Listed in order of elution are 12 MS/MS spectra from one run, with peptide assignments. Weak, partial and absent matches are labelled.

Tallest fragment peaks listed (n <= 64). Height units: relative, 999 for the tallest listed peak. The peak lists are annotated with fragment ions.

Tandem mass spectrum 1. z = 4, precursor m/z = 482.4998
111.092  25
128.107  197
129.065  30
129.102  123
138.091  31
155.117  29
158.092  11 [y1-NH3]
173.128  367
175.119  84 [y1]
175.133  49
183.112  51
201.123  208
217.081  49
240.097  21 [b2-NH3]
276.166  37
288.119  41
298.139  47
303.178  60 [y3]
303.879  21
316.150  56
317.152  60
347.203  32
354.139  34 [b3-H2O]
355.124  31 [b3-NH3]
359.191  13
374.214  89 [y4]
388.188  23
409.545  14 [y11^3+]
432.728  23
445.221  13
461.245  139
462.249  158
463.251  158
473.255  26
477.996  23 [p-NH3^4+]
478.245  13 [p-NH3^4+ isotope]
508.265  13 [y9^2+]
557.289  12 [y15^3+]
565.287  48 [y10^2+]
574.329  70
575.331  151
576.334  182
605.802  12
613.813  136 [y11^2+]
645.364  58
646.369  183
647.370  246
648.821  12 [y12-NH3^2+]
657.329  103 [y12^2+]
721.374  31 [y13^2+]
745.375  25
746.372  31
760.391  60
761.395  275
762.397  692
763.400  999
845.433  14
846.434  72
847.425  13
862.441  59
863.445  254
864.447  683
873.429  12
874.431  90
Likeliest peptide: QQDLKSPNQRDEIAGAR at M+1 (prob. 90%)
Mods: none
Monoisotopic mass: 1924.9715 Da
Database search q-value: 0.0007
Taxon: Homo sapiens
Neutral mass: 1925.970 Da (M+1 peak)

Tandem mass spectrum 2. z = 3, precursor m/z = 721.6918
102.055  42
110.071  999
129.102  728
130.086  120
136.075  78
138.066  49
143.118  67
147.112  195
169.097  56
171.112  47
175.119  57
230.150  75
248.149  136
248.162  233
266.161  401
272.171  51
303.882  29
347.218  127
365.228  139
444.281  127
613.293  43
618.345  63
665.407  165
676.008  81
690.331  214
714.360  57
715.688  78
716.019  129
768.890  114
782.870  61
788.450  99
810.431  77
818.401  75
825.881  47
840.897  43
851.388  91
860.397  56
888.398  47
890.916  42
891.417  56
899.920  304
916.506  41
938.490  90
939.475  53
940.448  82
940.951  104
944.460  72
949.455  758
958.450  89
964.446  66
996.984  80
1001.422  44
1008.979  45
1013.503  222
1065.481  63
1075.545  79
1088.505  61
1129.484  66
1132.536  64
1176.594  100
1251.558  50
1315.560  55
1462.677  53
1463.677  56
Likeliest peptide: no reliable match
Neutral mass: 2162.054 Da

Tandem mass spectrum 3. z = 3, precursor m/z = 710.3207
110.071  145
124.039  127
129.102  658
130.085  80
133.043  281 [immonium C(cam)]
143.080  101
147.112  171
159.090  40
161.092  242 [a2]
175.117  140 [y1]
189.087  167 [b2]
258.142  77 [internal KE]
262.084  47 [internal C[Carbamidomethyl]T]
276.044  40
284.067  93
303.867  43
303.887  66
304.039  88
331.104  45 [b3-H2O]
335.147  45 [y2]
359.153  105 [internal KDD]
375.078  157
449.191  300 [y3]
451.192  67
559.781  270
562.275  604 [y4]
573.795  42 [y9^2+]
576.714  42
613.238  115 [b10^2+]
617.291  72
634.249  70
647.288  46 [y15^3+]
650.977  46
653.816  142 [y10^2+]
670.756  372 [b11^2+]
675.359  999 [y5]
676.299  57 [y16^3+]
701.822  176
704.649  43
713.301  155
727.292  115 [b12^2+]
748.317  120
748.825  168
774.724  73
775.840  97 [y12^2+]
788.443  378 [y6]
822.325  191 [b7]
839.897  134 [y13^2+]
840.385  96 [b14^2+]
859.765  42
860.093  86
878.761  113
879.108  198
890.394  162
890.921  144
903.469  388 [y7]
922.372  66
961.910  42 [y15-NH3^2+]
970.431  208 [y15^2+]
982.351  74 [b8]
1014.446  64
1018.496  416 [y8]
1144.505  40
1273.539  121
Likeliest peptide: TSC[Carbamidomethyl]TKEDC[Carbamidomethyl]KDDILINC[Carbamidomethyl]R at M+1 (prob. 99%)
Mods: carbamidomethylation on C3, carbamidomethylation on C8 and carbamidomethylation on C16
Monoisotopic mass: 2126.9395 Da
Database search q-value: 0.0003
Taxon: Homo sapiens
Neutral mass: 2127.940 Da (M+1 peak)

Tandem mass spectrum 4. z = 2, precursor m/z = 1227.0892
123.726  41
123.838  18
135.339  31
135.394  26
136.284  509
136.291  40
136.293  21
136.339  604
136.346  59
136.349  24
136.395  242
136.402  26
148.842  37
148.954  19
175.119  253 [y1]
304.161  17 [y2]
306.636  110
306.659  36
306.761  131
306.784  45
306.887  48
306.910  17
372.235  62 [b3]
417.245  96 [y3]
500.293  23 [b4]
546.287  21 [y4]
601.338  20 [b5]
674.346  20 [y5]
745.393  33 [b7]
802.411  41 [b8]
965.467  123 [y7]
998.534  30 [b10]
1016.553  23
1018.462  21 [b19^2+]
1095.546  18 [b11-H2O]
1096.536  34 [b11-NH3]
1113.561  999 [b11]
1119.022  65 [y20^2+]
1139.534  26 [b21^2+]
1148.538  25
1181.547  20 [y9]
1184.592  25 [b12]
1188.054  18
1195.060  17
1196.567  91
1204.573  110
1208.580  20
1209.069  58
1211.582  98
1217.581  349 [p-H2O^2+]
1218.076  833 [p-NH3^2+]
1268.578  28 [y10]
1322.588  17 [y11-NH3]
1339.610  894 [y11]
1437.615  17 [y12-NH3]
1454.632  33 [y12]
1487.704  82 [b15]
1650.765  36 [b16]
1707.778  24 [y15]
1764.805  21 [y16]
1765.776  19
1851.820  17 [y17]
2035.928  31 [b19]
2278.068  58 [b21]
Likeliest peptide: SKRQTSGGPVDASSEYQQELER at M+1 (prob. 99%)
Mods: none
Monoisotopic mass: 2451.1626 Da
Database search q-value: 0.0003
Taxon: Homo sapiens
Neutral mass: 2452.164 Da (M+1 peak)

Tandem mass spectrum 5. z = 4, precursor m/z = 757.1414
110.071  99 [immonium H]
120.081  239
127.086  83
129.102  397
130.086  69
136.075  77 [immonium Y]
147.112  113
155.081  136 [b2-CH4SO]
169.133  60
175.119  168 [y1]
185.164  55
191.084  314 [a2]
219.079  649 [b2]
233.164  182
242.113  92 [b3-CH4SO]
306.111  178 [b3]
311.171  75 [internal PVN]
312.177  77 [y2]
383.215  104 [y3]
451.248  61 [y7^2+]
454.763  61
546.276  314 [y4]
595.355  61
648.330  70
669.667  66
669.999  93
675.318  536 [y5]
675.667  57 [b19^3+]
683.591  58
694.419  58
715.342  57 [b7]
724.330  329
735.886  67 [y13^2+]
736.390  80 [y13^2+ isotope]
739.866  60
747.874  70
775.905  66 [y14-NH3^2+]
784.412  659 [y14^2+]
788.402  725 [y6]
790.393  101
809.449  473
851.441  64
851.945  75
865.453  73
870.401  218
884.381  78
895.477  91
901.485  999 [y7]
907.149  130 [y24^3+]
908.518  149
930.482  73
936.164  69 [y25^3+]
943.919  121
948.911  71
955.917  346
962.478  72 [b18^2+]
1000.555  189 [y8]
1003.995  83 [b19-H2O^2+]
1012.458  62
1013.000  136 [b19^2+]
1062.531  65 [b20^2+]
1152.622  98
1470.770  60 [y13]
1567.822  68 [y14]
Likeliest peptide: M[Oxidation]ASPVNVKEEVKEPPGTNTVILEYAHR at M+1 (prob. 99%)
Mods: oxidation on M1
Monoisotopic mass: 3023.5386 Da
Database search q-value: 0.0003
Taxon: Homo sapiens
Neutral mass: 3024.536 Da (M+1 peak)

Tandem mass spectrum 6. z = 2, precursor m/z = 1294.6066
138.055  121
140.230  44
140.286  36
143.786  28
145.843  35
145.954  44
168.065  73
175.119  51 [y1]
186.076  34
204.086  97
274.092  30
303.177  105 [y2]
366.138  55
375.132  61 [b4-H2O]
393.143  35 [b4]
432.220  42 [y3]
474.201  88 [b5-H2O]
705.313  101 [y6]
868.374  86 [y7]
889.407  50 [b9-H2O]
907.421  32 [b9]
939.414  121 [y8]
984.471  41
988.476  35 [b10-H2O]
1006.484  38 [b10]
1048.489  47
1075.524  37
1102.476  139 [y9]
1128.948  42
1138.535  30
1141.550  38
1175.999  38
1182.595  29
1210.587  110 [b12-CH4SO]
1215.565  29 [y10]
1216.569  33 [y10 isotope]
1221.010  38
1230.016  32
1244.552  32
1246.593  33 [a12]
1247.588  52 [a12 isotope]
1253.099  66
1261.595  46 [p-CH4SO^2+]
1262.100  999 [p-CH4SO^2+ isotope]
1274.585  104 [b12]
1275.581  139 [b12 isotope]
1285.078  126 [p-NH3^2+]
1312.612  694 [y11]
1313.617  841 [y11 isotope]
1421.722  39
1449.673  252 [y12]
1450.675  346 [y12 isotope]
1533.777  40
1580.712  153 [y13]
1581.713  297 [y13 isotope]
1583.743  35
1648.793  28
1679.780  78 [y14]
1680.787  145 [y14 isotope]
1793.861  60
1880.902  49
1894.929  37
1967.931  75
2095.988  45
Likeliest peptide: SAM[Oxidation]SVQSSLVMHPIYAYGSEEQR at M+2 (prob. 99%)
Mods: oxidation on M3
Monoisotopic mass: 2585.1890 Da
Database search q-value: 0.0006
Taxon: Homo sapiens
Neutral mass: 2587.199 Da (M+2 peak)

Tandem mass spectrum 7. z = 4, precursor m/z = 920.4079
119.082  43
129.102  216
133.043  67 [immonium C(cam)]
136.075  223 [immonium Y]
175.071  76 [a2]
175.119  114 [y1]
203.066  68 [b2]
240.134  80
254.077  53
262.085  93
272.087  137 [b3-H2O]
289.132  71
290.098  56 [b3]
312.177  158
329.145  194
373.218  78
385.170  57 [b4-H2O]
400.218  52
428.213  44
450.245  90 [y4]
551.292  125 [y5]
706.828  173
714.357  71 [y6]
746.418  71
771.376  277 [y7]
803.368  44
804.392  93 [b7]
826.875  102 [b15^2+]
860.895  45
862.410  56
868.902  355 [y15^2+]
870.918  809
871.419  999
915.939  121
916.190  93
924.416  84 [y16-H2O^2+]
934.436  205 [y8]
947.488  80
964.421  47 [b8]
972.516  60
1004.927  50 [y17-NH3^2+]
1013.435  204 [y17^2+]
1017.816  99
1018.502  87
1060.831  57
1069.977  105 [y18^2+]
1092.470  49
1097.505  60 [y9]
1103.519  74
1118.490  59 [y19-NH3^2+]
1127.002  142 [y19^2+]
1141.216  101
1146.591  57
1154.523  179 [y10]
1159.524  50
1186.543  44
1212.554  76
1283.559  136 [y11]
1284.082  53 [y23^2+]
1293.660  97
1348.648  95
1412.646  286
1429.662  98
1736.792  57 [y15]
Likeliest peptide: DSSLC[Carbamidomethyl]KLC[Carbamidomethyl]M[Oxidation]GSGLNLC[Carbamidomethyl]EPNNKEGYYGYTGAFR at M+1 (prob. 99%)
Mods: carbamidomethylation on C5, carbamidomethylation on C8, oxidation on M9 and carbamidomethylation on C16
Monoisotopic mass: 3676.6055 Da
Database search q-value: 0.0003
Taxon: Homo sapiens
Neutral mass: 3677.602 Da (M+1 peak)

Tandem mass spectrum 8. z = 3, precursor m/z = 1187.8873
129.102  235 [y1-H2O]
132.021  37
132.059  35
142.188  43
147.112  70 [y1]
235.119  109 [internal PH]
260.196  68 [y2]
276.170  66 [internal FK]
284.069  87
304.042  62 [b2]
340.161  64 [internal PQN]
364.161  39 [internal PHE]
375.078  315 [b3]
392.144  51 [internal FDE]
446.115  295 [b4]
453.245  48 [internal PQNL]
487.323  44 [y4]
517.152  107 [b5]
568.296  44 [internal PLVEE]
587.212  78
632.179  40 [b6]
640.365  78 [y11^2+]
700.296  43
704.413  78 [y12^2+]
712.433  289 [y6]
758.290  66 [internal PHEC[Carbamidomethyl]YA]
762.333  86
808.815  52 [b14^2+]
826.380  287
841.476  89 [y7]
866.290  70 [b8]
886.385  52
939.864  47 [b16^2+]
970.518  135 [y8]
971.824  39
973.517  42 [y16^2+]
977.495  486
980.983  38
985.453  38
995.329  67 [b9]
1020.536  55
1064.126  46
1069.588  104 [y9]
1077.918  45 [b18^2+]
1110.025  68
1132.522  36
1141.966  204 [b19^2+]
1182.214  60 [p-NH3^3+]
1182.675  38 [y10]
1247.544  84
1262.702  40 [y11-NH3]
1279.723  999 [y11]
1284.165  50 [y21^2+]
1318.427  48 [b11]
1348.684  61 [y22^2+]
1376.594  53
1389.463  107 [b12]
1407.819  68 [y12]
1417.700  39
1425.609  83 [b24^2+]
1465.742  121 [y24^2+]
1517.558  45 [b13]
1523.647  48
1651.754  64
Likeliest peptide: C[Pyro-carbamidomethyl]C[Carbamidomethyl]AAADPHEC[Carbamidomethyl]YAKVFDEFKPLVEEPQNLIK (prob. 90%)
Mods: cyclised carbamidomethylation on C1, carbamidomethylation on C2 and carbamidomethylation on C10
Monoisotopic mass: 3560.6414 Da
Mass error: -0.4 ppm
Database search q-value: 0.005
Taxon: Homo sapiens
Neutral mass: 3560.640 Da

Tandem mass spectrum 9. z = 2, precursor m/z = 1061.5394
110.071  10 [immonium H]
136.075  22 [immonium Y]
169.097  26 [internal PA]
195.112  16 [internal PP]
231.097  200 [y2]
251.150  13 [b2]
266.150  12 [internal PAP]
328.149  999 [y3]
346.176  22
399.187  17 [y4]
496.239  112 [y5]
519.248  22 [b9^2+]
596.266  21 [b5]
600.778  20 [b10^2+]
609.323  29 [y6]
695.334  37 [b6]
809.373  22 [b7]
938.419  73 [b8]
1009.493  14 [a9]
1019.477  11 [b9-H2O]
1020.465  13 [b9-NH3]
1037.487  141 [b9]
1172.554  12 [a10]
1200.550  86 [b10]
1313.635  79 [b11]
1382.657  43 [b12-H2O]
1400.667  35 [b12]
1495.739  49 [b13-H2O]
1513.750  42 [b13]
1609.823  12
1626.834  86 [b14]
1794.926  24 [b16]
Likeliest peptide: HLDTEVNEVYISLLPAPPD (prob. 99%)
Mods: none
Monoisotopic mass: 2121.0630 Da
Mass error: +0.6 ppm
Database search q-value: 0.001
Taxon: Homo sapiens
Neutral mass: 2121.064 Da

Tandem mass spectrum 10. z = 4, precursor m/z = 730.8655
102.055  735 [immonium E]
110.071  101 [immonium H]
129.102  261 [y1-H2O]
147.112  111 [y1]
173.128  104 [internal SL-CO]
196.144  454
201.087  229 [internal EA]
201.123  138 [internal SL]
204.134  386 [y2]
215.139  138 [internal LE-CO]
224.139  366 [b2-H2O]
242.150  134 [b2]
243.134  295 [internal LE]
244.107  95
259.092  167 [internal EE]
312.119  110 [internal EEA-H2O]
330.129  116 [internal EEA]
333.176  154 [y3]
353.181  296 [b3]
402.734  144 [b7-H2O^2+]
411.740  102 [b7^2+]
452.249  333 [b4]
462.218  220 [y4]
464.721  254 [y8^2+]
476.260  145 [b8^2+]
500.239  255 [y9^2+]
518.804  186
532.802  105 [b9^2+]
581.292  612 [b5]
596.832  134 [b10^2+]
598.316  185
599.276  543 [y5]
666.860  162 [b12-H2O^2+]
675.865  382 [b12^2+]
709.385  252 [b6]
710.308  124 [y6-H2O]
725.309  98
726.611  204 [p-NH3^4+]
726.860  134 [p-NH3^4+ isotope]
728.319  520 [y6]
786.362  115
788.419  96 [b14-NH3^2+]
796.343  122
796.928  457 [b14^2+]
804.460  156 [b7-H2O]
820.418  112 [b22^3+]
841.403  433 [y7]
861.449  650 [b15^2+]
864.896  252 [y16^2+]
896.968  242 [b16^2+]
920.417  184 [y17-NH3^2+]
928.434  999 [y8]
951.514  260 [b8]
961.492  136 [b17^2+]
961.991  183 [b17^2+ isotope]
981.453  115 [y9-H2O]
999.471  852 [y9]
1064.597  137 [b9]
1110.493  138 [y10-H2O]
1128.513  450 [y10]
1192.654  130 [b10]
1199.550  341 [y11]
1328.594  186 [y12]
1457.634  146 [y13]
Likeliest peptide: QLE[Dehydrated]VEKLELQSALEEAEASLEHEEGK (prob. 45%); else QLEVE[Dehydrated]KLELQSALEEAEASLEHEEGK (prob. 40%)
The doubt is over which residue is modified.
Taxon: Homo sapiens
Neutral mass: 2919.433 Da

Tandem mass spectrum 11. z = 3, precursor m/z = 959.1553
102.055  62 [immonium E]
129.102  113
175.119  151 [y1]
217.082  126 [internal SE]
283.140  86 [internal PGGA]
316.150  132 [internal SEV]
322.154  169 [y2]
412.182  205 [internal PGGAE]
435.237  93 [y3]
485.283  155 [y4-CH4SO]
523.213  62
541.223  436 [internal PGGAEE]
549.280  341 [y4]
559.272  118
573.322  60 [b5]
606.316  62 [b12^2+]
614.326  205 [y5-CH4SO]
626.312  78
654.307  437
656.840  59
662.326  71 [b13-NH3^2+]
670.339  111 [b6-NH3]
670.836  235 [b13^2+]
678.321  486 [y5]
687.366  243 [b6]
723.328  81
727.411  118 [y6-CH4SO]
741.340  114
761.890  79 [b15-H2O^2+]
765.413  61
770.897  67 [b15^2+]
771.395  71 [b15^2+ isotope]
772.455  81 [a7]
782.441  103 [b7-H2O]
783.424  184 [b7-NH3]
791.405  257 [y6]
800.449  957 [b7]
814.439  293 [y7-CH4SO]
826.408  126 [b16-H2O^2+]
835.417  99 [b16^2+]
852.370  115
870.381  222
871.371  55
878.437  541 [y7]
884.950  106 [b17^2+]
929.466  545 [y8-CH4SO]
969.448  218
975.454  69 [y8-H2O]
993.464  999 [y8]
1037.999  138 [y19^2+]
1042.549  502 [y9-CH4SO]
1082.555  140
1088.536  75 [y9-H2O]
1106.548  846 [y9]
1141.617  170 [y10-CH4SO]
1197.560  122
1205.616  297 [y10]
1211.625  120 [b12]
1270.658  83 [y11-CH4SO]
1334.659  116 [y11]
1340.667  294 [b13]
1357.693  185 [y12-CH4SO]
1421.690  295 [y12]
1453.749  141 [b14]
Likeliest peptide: LKTTENIPGGAEEISEVLDSLENLM[Oxidation]R at M+1 (prob. 99%)
Mods: oxidation on M25
Monoisotopic mass: 2873.4328 Da
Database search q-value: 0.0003
Taxon: Homo sapiens
Neutral mass: 2874.444 Da (M+1 peak)

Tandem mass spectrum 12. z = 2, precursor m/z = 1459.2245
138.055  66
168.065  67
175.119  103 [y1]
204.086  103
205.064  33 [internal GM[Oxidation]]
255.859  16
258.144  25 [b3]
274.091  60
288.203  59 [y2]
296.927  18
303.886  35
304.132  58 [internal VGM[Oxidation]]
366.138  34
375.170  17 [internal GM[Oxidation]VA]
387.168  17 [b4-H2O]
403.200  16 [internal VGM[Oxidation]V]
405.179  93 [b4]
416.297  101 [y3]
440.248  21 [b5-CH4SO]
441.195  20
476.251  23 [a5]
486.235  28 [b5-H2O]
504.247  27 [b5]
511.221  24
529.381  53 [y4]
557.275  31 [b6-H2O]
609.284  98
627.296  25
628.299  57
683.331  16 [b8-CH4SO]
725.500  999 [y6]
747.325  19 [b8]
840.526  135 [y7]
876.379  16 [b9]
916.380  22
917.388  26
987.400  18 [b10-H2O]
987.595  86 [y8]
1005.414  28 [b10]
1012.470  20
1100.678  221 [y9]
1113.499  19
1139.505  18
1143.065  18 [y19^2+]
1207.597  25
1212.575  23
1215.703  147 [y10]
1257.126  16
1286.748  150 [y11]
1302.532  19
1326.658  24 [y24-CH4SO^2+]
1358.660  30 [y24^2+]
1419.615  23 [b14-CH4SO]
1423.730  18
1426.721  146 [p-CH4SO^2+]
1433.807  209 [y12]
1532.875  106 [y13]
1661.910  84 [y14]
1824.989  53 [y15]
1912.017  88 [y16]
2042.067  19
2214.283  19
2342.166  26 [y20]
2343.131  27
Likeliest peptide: TVGM[Oxidation]VAGDEESYEVFADLFDPVIKLR at M+1 (prob. 99%)
Mods: oxidation on M4
Monoisotopic mass: 2915.4263 Da
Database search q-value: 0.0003
Taxon: Homo sapiens
Neutral mass: 2916.434 Da (M+1 peak)

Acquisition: The sample under study is from Homo sapiens. The sample: material: right atrium biopsy; clinical group: mitral valve regurgitation; fraction: 3. Protease: trypsin. How were the spectra acquired? On Q Exactive, using HCD.